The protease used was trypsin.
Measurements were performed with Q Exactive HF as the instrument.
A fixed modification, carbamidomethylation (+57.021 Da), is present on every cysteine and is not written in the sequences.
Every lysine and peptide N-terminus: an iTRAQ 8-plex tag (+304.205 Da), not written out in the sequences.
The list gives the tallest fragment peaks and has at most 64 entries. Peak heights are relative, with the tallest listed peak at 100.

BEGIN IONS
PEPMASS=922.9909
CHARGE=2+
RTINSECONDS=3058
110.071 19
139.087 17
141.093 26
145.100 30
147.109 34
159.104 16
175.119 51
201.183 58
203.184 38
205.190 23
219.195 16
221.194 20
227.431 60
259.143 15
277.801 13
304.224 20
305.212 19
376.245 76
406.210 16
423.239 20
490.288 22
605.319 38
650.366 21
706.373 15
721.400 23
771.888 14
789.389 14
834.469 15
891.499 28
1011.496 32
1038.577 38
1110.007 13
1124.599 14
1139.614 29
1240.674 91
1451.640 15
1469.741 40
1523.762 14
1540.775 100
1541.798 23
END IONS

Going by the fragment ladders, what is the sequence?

The precursor ion (m/z 922.9909, charge 2+) has a neutral mass of 1843.967 Da.

y series from the C-terminal end, starting value H2O + H+ (19.018):
y1 175.119: +156.101 = R
y3 423.239: +248.120 = a gap consistent with F + T
y 650.366: +227.127 = a gap consistent with A + R, or L/I + N, or Q + V
y 721.400: +71.034 = A
y 834.469: +113.069 = L/I
y 891.499: +57.030 = G
y 1038.577: +147.078 = F
y 1139.614: +101.037 = T
y 1240.674: +101.060 = T
y 1469.741: +229.067 = a gap consistent with D + N
The last y ion falls 375.23 short of MH+, which corresponds to A with the terminal +304.21

b series, N-terminal end first, starting from the mass of a proton (1.007):
b1 376.245: +375.238 = A with the terminal +304.21
b2 490.288: +114.043 = N
b3 605.319: +115.031 = D
b4 706.373: +101.054 = T
b 1011.496: +305.123 = a gap, not read here
b 1124.599: +113.103 = L/I

Partial sequence: ANDTTFGLA[gap 227.127][gap 248.120]R. Mass does not tell L from I, so L stands for either.

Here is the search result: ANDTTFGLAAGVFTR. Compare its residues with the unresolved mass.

AGV weighs 227.127, for the gap of 227.127.
FT weighs 248.116, for the gap of 248.120.
The peptide's calculated mass is 1843.974 Da.

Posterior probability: 99%
Explained peaks:
y1: 175.12
y2-NH3: 259.14
cleaved tag: 305.21
b1: 376.25
y3-NH3: 406.21
y3: 423.24
b2: 490.29
b3: 605.32
y6: 650.37
b4: 706.37
y7: 721.40
b5-H2O: 789.39
y8: 834.47
y9: 891.50
b7: 1011.50
y10: 1038.58
b8: 1124.60
y11: 1139.61
y12: 1240.67
y14: 1469.74